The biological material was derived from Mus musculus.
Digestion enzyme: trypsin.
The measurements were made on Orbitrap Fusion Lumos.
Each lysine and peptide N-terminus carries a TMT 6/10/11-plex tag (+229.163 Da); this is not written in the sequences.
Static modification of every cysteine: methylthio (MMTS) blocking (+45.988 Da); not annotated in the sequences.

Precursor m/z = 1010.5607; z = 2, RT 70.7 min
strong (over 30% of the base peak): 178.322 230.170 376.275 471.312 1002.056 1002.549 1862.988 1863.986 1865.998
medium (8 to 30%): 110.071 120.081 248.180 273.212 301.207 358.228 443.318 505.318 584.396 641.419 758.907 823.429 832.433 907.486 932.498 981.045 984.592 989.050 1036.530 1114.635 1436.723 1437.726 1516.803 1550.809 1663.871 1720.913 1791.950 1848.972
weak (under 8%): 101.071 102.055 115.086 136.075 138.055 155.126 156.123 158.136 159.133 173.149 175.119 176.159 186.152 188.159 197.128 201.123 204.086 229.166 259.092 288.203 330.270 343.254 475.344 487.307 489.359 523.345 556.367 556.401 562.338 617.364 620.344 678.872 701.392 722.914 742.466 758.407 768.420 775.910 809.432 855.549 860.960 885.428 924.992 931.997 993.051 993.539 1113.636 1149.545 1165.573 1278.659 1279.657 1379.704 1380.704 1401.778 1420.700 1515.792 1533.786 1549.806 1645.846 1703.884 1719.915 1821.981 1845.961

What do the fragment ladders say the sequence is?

For the precursor at m/z 1010.5607 in charge state 2+, the neutral mass is 2019.107 Da.

The y series is read from the C-terminus and starts from water plus a proton (19.018):
y1 376.275: +357.257 = K(+229.16)
y2 505.318: +129.043 = E
y3 620.344: +115.026 = D
y5 907.486: +287.142 = a gap consistent with M + R, or T + W
y6 1036.530: +129.044 = E
y7 1165.573: +129.043 = E
y8 1278.659: +113.086 = L/I
y9 1379.704: +101.045 = T
y10 1436.723: +57.019 = G
y11 1549.806: +113.083 = L/I
y13 1719.915: +170.109 = a gap consistent with A + V, or G + L/I
From the last y ion to the whole peptide (MH+): 300.20 = A with the terminal +229.16

b ladder from the N-terminus, baseline proton = 1.007:
b1 301.207: +300.200 = A with the terminal +229.16
b2 358.228: +57.021 = G
b3 471.312: +113.084 = L/I
b4 584.396: +113.084 = L/I
b5 641.419: +57.023 = G
b6 742.466: +101.047 = T
b7 855.549: +113.083 = L/I
b8 984.592: +129.043 = E
b9 1113.636: +129.044 = E
b? 1515.792: +402.156 = a gap, left open
What remains between the final b ion and the whole peptide (MH+, less water)? 486.31 = a gap consistent with E + K(+229.16)

Sequence with mass gaps: AGLLGTLEE[287.142]DEK. I and L are not distinguished.

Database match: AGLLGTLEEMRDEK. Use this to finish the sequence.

287.142 Da is MR, whose residues add up to 287.142.
Its calculated mass is 2019.108 Da, and the precursor gives 2019.107.

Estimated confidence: very strong
Interpreted peaks:
y1+ 376.275
y2+ 505.318
y3+ 620.344
y5+ 907.486
y6+ 1036.530
y7+ 1165.573
y8+ 1278.659
y9+ 1379.704
y10+ 1436.723
y11+ 1549.806
y13+ 1719.915
b1+ 301.207
b2+ 358.228
b3+ 471.312
b4+ 584.396
b5+ 641.419
b6+ 742.466
b7+ 855.549
b8+ 984.592
b9+ 1113.636
b12+ 1515.792
b12++ 758.407
y2-H2O+ 487.307
y12-NH3++ 823.429
a1+ 273.212
a3+ 443.318
a4+ 556.401
parent-NH3++ 1002.056
immonium E 102.055
cleaved tag 230.170
y8+ 13C 1279.657